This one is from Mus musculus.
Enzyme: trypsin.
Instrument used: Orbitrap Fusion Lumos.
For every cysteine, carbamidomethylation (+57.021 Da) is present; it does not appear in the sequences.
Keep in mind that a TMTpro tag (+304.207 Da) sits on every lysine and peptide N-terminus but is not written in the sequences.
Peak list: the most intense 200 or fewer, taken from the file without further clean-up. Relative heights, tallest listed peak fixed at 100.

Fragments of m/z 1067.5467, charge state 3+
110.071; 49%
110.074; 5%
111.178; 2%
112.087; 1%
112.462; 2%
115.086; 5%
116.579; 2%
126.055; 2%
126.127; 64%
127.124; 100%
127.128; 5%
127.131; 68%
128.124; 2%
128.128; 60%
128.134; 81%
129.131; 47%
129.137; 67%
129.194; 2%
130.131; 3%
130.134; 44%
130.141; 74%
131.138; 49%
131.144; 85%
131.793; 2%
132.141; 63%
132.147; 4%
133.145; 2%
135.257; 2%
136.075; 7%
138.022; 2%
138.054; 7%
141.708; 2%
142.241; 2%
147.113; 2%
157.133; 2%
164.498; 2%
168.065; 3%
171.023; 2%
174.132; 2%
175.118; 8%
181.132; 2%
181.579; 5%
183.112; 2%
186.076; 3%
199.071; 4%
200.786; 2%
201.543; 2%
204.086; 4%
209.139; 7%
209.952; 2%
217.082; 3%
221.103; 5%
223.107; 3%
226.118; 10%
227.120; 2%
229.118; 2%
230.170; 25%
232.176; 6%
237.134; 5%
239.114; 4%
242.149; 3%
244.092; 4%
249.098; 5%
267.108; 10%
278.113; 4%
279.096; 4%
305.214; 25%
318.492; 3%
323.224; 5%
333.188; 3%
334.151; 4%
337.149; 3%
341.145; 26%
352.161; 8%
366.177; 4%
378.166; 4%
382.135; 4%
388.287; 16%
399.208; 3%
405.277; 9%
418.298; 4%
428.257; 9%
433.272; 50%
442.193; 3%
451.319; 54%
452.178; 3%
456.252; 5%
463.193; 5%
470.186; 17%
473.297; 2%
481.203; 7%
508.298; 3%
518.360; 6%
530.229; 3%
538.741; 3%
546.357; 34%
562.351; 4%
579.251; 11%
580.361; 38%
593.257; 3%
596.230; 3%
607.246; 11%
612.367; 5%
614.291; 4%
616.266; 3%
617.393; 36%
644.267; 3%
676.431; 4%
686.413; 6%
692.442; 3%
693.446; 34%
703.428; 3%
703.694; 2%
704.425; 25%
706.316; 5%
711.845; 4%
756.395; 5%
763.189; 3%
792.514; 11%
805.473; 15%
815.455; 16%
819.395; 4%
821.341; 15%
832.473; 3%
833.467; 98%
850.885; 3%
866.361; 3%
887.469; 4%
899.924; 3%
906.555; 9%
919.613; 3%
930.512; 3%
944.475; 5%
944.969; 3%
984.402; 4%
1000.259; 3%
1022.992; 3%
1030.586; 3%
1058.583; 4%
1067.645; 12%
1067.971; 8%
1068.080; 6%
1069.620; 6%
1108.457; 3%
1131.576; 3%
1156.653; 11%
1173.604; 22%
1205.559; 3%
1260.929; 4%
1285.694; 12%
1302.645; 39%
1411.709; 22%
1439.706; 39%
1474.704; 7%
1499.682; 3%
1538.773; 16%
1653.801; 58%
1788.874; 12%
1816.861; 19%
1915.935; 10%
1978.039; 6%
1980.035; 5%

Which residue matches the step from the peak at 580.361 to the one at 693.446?
A difference of 113.085 is observed; it matches leucine or isoleucine (L/I), residue mass 113.084.

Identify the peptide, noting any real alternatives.
QIASEPQDEHVDYVESYNVIEK
Confidence in the match: very strong

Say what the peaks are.
- 110.071: Imm-H
- 126.127: reporter ion
- 127.124: reporter ion
- 127.128: reporter ion
- 127.131: reporter ion
- 128.124: reporter ion
- 128.128: reporter ion
- 128.134: reporter ion
- 129.131: reporter ion
- 129.137: reporter ion
- 130.131: reporter ion
- 130.134: reporter ion
- 130.141: reporter ion
- 131.138: reporter ion
- 131.144: reporter ion
- 132.141: reporter ion
- 132.147: reporter ion
- 133.145: reporter ion
- 136.075: Imm-Y
- 199.071: int(SE-H2O)
- 209.139: int(HV-CO)
- 217.082: int(SE)
- 226.118: int(PQ)
- 227.120: int(PQ) M+1
- 229.118: int(VE)
- 237.134: int(HV)
- 239.114: int(EH-CO)
- 244.092: int(QD)
- 249.098: int(EH-H2O)
- 267.108: int(EH)
- 278.113: int(YN)
- 279.096: int(DY)
- 305.214: whole tag
- 341.145: int(PQD)
- 352.161: int(HVD)
- 366.177: int(EHV)
- 378.166: int(VDY)
- 382.135: int(DEH)
- 405.277: a1+
- 433.272: b1+
- 442.193: int(SEPQ)
- 451.319: y1+
- 470.186: int(EPQD)
- 481.203: int(DEHV)
- 518.360: a2+
- 546.357: b2+
- 562.351: y2-H2O+
- 580.361: y2+
- 607.246: int(PQDEH)
- 617.393: b3+
- 676.431: a4+
- 686.413: b4-H2O+
- 693.446: y3+
- 704.425: b4+
- 706.316: int(PQDEHV)
- 711.845: b10-NH3++
- 792.514: y4+
- 805.473: a5+
- 815.455: b5-H2O+
- 833.467: b5+
- 899.924: b13-H2O++
- 906.555: y5+
- 930.512: b6+
- 1022.992: b15++
- 1030.586: a7+
- 1058.583: b7+
- 1069.620: y6+
- 1156.653: y7+
- 1173.604: b8+
- 1285.694: y8+
- 1302.645: b9+
- 1411.709: a10+
- 1439.706: b10+
- 1538.773: b11+
- 1653.801: b12+
- 1788.874: a13+
- 1816.861: b13+
- 1915.935: b14+